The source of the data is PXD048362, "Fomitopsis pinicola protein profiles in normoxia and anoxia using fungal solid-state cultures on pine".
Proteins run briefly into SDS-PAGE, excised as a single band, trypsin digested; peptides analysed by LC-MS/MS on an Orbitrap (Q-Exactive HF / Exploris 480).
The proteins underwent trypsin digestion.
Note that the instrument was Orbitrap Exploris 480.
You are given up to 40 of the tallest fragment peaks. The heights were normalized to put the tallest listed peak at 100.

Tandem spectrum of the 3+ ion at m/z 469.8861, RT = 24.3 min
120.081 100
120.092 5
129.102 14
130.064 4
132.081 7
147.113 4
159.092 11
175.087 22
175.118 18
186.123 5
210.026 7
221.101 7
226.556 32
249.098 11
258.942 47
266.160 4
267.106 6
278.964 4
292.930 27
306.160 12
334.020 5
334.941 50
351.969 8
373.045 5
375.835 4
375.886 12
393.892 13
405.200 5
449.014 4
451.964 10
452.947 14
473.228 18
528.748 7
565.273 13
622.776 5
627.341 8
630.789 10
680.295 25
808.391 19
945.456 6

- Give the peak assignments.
  175.118 -> y1, 565.273 -> y4, 680.295 -> y5, 808.391 -> y6, 945.456 -> y7, 473.228 -> y7++, 630.789 -> y9++, 528.748 -> y8-H2O++, 306.160 -> a2, 249.098 -> int(EH-H2O), 266.160 -> int(HK), 267.106 -> int(EH), 120.081 -> immonium F, 159.092 -> immonium W

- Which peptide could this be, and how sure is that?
  FWEHKDFQDR
Chance of being right: 0.99
Other possibilities: n/a

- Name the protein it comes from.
  Glycoside hydrolase family 5 domain-containing protein (FOMPIDRAFT_127526, S8EBG0, Fomitopsis schrenkii), residues 153 to 162.